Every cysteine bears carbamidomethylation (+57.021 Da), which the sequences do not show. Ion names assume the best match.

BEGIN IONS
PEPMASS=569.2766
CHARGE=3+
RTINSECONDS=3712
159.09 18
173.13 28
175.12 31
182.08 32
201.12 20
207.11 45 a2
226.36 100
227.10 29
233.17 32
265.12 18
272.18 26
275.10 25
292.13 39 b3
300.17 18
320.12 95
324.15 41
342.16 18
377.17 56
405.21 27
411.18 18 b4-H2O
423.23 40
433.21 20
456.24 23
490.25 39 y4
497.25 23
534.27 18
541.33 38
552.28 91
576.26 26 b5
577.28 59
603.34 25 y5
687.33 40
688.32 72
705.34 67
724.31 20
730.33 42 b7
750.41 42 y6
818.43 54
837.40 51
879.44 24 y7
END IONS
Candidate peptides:
1. SFGHFPGPEFLDVEK 0.99
PTMs: none | Elemental formula: C81H112N18O23 | Precursor error: -4.0 ppm | Bond coverage: 7 of 14 | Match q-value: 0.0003 | Protein: Rho GTPase-activating protein 12 (ARHGAP12, Q8IWW6) | Position in protein: 176-190 | Protein's organism: Homo sapiens | Neutral mass: 1704.808 Da | Residues whose order the peaks leave open: S1-G3, H4-F5, P6-G7, D12-K15

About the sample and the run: Taxon: Homo sapiens. The study tests whether a molecular glue-based PROTAC (CV2a), linking a 14-3-3/ERα stabilizer to a VHL ligand, stabilizes the 14-3-3/ERα complex in cells. MCF7 cells were treated with vehicle (DMSO) or 10 µM CV2a for 6 or 24 h, and endogenous 14-3-3 was immunoprecipitated and its interactors were profiled by label-free LC-MS/MS. Recorded for this sample: strain: MCF7; material: cells; extract: pan-14-3-3 immunoprecipitation. Cleaved with trypsin. Precursors were fragmented using HCD; instrument: Orbitrap Exploris 480.